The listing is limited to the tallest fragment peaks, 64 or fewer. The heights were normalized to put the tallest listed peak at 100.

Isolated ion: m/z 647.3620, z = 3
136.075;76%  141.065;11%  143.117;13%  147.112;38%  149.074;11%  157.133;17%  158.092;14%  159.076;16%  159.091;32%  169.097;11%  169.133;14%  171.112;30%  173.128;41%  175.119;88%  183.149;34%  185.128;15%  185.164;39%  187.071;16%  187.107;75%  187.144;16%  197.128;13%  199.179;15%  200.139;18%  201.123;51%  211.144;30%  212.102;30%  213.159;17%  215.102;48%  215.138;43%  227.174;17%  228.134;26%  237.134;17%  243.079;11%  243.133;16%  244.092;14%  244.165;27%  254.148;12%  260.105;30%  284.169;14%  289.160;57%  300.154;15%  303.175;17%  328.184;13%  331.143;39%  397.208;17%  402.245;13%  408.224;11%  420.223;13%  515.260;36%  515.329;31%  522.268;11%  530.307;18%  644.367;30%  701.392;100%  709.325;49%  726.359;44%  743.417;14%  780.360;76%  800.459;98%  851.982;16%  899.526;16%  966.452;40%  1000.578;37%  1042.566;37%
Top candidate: MQAIAPNLTTVVGELVGAR (90%)
Formula: C84H146N24O26S; Monoisotopic mass: 1939.0561 Da; Mass error: +4.2 ppm; Backbone bonds with an ion: 13 of 18; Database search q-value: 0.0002; Protein: Nop domain-containing protein (PANT1444_LOCUS20872, A0A7S0NG10); Taxon: Phaeocystis antarctica; Measured neutral mass: 1939.064 Da; Residues whose order the peaks leave open: M1-Q2, I4-A5, P6-N7, L8-T9, G17-A18
Explained peaks: y1-NH3 at 158.09 | y1 at 175.12 | int. VGA at 228.13 | b2-NH3 at 243.08 | b2 at 260.11 | int. GEL at 300.15 | y3 at 303.18 | b3 at 331.14 | y4 at 402.25 | b5 at 515.26 | y5 at 515.33 | y6 at 644.37 | y7 at 701.39 | b7-NH3 at 709.33 | b7 at 726.36 | y8 at 800.46 | y9 at 899.53 | y10 at 1000.58

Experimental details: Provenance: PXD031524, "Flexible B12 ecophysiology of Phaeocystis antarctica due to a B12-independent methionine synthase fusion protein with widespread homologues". Species: Phaeocystis antarctica. Enzyme: trypsin. The measurements were made on Q Exactive.